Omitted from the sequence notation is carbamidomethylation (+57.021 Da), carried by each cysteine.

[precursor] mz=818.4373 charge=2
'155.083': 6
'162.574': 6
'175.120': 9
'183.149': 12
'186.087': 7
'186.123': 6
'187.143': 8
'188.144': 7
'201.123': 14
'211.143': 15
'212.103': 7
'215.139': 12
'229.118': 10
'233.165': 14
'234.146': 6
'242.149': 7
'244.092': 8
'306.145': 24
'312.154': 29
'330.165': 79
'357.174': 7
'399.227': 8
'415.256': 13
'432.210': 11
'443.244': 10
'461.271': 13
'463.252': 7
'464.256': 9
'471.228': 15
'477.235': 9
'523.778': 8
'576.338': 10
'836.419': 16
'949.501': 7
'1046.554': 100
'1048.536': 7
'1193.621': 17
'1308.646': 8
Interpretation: LTDLFPIMELGTSAK
Conf.: almost certain
Competing matches: -
Precursor mass error: +0.7 ppm | Share of listed intensity explained: 70% | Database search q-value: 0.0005 | Protein match: Isocitrate dehydrogenase [NADP] (icdA, Q1LGX5) | Location: 555-569 | Taxon: Cupriavidus metallidurans | Observed mass: 1634.860 Da | Specificity: one end was not made by the enzyme | Stretches of unproven order: L1-T2, M8-E9, G11-K15
Fragment matches: 183.149 = int PI-CO, 187.143 = a2+, 201.123 = y2-NH3+, 211.143 = int PI, 215.139 = b2+, 229.118 = int DL, 312.154 = b3-H2O+, 330.165 = b3+, 415.256 = a4+, 443.244 = b4+, 463.252 = y5+, 471.228 = int PIME, 477.235 = int TDLF, 523.778 = y10++, 576.338 = y6+, 836.419 = y8+, 949.501 = y9+, 1046.554 = y10+, 1193.621 = y11+

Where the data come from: The biological material was derived from Cupriavidus metallidurans CH34. Sample conditions: medium: Tris-buffered mineral salt medium with sodium gluconate. Digestion: trypsin. How were the spectra acquired? On Orbitrap Exploris 480, using HCD.